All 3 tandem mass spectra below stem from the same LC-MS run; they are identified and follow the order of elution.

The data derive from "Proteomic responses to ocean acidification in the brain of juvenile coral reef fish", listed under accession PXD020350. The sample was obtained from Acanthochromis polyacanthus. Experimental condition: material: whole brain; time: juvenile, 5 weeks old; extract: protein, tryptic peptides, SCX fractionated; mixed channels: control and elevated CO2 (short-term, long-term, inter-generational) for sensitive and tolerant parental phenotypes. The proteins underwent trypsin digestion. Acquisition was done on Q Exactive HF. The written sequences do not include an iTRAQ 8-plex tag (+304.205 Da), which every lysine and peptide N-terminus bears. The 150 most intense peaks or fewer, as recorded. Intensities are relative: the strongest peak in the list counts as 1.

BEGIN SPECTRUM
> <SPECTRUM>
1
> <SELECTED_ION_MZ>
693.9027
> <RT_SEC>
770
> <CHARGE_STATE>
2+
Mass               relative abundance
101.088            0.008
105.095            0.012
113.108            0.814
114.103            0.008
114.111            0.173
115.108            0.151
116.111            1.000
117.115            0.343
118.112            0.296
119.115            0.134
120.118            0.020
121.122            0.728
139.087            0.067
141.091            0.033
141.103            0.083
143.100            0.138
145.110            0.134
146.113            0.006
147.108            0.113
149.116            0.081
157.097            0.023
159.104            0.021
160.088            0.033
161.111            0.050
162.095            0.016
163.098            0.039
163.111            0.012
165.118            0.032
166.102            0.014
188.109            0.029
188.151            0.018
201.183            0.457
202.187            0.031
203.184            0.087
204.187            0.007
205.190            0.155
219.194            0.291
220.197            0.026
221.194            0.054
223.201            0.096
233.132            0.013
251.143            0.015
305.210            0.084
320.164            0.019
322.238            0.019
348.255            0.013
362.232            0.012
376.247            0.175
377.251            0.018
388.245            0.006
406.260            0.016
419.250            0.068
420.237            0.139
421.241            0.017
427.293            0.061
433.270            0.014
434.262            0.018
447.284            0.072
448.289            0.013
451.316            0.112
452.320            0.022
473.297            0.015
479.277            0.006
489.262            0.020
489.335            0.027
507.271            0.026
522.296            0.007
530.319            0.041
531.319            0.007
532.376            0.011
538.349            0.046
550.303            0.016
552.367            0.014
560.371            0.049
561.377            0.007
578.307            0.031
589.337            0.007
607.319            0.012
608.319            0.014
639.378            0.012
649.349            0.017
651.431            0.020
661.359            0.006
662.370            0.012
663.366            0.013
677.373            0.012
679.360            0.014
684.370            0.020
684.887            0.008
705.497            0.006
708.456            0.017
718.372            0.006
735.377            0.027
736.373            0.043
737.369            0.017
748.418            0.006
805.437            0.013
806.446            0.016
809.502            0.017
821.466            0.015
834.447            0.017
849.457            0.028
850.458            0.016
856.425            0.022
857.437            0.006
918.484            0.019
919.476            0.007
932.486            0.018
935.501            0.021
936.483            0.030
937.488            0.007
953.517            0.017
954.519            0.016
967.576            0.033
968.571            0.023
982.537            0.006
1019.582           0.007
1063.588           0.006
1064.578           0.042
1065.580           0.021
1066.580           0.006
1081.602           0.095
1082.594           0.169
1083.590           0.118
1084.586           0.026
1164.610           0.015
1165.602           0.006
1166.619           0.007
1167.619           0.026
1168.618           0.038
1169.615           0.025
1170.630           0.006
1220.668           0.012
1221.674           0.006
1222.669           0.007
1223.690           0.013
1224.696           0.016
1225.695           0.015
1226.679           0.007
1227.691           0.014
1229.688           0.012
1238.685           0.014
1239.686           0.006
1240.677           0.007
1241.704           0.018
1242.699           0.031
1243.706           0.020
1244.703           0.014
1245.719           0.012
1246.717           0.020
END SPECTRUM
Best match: DSATGLSK
P(correct): 90%
Assigned peaks: 113.108 tag reporter; 114.103 tag reporter; 114.111 tag reporter; 115.108 tag reporter; 116.111 tag reporter; 117.115 tag reporter; 118.112 tag reporter; 119.115 tag reporter; 120.118 tag reporter; 121.122 tag reporter; 305.210 intact tag; 420.237 b1; 421.241 b1 isotope; 451.316 y1; 452.320 y1 isotope; 479.277 a2; 489.262 b2-H2O; 507.271 b2; 538.349 y2; 550.303 a3; 578.307 b3; 651.431 y3; 679.360 b4; 684.887 precursor-H2O++; 708.456 y4; 718.372 b5-H2O; 736.373 b5; 737.369 b5 isotope; 809.502 y5; 821.466 a6; 849.457 b6; 850.458 b6 isotope; 918.484 b7-H2O; 936.483 b7; 937.488 b7 isotope; 967.576 y7; 968.571 y7 isotope

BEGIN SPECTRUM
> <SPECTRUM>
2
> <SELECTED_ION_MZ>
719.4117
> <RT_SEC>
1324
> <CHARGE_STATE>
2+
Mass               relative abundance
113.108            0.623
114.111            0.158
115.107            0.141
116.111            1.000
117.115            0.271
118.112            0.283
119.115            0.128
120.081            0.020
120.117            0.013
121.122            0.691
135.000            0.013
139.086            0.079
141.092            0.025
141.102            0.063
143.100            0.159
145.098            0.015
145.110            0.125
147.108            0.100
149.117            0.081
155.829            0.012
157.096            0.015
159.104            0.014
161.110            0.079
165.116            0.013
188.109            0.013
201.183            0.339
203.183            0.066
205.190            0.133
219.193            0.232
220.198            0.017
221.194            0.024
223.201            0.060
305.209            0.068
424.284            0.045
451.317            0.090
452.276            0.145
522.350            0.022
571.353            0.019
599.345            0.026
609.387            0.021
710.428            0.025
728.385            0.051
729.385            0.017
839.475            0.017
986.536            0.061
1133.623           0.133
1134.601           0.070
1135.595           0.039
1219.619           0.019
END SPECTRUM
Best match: FFETSAK
P(correct): 99%
Assigned peaks: 113.108 tag reporter; 114.111 tag reporter; 115.107 tag reporter; 116.111 tag reporter; 117.115 tag reporter; 118.112 tag reporter; 119.115 tag reporter; 120.117 tag reporter; 121.122 tag reporter; 305.209 intact tag; 424.284 a1; 451.317 y1; 452.276 b1; 522.350 y2; 571.353 a2; 599.345 b2; 609.387 y3; 710.428 y4; 728.385 b3; 729.385 b3 isotope; 839.475 y5; 986.536 y6

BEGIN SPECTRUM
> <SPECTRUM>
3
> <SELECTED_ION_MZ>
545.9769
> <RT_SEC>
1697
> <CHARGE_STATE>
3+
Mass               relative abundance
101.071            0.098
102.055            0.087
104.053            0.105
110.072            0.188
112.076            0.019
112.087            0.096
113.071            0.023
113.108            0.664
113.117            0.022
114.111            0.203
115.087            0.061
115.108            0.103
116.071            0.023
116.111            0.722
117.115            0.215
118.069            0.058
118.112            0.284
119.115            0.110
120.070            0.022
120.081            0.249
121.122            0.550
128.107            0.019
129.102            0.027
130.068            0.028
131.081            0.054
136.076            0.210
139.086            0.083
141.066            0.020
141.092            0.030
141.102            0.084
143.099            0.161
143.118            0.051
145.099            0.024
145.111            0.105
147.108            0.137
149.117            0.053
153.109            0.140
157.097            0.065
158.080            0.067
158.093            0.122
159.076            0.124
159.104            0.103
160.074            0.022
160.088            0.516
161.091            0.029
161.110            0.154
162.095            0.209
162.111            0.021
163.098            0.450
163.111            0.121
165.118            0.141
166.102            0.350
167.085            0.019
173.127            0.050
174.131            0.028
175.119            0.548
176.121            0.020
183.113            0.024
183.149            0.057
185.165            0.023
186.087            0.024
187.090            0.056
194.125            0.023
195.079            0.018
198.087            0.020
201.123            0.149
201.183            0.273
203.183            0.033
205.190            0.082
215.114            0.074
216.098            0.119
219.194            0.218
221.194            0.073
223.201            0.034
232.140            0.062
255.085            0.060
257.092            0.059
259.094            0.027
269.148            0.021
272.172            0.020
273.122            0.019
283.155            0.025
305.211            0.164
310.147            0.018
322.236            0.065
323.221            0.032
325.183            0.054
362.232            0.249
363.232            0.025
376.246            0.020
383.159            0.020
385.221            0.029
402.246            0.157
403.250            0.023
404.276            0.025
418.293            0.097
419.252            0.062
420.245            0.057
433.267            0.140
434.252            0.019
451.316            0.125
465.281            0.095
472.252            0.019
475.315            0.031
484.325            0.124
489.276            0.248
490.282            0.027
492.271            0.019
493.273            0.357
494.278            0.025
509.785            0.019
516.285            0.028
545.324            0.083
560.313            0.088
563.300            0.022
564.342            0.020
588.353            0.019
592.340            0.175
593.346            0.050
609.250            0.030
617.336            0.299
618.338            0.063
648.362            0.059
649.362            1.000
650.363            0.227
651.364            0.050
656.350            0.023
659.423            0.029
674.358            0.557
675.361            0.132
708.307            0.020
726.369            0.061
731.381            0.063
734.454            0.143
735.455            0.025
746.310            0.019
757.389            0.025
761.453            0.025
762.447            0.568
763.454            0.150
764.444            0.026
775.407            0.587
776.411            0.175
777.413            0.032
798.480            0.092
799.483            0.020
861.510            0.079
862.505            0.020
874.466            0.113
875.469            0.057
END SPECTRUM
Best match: GMVGLVTGGASGLGR
P(correct): 99%
Assigned peaks: 104.053 immonium M; 112.087 immonium R-NH3; 113.108 tag reporter; 113.117 tag reporter; 114.111 tag reporter; 115.108 tag reporter; 116.111 tag reporter; 117.115 tag reporter; 118.112 tag reporter; 119.115 tag reporter; 121.122 tag reporter; 129.102 int. VG-CO; 131.081 int. TG-CO; 141.066 int. TG-H2O; 157.097 int. VG; 158.093 y1-NH3; 159.076 int. TG; 173.127 int. VT-CO; 175.119 y1; 176.121 y1 isotope; 183.113 int. VT-H2O; 186.087 int. GGA; 198.087 int. TGG-H2O; 201.123 int. VT; 215.114 y2-NH3; 216.098 int. TGG; 232.140 y2; 305.211 intact tag; 362.232 b1; 363.232 b1 isotope; 385.221 y4-NH3; 402.246 y4; 403.250 y4 isotope; 465.281 a2; 472.252 y5-NH3; 489.276 y5; 490.282 y5 isotope; 493.273 b2; 494.278 b2 isotope; 560.313 y6; 564.342 a3; 592.340 b3; 593.346 b3 isotope; 617.336 y7; 618.338 y7 isotope; 649.362 b4; 650.363 b4 isotope; 651.364 b4 2nd isotope; 656.350 y8-H2O; 674.358 y8; 675.361 y8 isotope; 734.454 a5; 735.455 a5 isotope; 757.389 y9-H2O; 762.447 b5; 763.454 b5 isotope; 775.407 y9; 776.411 y9 isotope; 777.413 y9 2nd isotope; 861.510 b6; 874.466 y10; 875.469 y10 isotope